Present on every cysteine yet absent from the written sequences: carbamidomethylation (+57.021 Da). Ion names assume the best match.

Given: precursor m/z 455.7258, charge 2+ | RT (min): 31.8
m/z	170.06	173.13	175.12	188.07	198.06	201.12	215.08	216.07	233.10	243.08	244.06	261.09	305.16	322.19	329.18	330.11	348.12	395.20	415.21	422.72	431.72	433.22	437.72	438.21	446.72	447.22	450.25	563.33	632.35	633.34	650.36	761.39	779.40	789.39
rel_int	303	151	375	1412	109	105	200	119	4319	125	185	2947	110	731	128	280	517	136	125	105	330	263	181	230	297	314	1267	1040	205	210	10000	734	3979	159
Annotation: internal-SL-CO at 173.13, y1 at 175.12, internal-SL at 201.12, a2 at 233.10, b2-H2O at 243.08, b2 at 261.09, y2-NH3 at 305.16, y2 at 322.19, internal-SLQ at 329.18, b3-H2O at 330.11, b3 at 348.12, y3-NH3 at 433.22, precursor-H2O²⁺ at 446.72, precursor-H2O²⁺ 13C at 447.22, y3 at 450.25, y4 at 563.33, y5-H2O at 632.35, y5-NH3 at 633.34, y5 at 650.36, y6-H2O at 761.39, y6 at 779.40
Putative peptide: MESLQFR
How sure: 0.99
Other contenders: n/a
Mods: none | Explained intensity: 89% | Cleavages seen: 6 of 6 | Precursor neutral mass: 909.437 Da | Order not shown by the fragments: none

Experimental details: Sample details: run type: standard. Dissociation method: HCD. No biological sample was used; the peptides were synthesised.